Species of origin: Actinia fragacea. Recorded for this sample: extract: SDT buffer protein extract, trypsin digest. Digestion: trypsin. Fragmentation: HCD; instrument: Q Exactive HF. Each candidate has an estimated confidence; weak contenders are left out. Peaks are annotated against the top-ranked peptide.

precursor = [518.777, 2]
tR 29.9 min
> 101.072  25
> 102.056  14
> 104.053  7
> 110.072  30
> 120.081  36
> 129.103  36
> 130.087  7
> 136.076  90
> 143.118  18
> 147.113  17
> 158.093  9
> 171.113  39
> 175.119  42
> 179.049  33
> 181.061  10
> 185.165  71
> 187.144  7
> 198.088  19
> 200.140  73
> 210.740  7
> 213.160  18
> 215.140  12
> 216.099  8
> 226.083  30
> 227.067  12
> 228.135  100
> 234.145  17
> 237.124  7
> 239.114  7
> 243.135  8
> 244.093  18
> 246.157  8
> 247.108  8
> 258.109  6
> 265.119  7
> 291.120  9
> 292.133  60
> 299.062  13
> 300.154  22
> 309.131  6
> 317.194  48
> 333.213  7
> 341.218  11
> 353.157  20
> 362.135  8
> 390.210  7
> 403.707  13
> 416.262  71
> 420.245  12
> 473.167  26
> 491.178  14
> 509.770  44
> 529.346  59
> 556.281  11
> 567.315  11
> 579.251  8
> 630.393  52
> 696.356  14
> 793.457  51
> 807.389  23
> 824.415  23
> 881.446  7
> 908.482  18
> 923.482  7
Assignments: 175.119 (y(1) +R), 246.157 (y(2) +A), 317.194 (y(3) +A), 416.262 (y(4) +V), 529.346 (y(5) +L), 630.393 (y(6) +T), 793.457 (y(7) +Y), 908.482 (y(8) +D), 244.093 (b(2) +QD), 158.093 (y(1)-NH3), 226.083 (b(2)-H2O), 227.067 (b(2)-NH3), 491.178 (b(4)-NH3), 101.072 (a(1)), 216.099 (a(2)), 509.770 (parent-H2O++), 136.076 (imm. Y)
Peptide candidates: {"QDYTLVAAR": 0.99}
Theoretical neutral mass: 1035.5349 Da
Explained intensity: 39%
Backbone bonds with an ion: 8 of 8
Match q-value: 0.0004
Residues the ladder does not order: none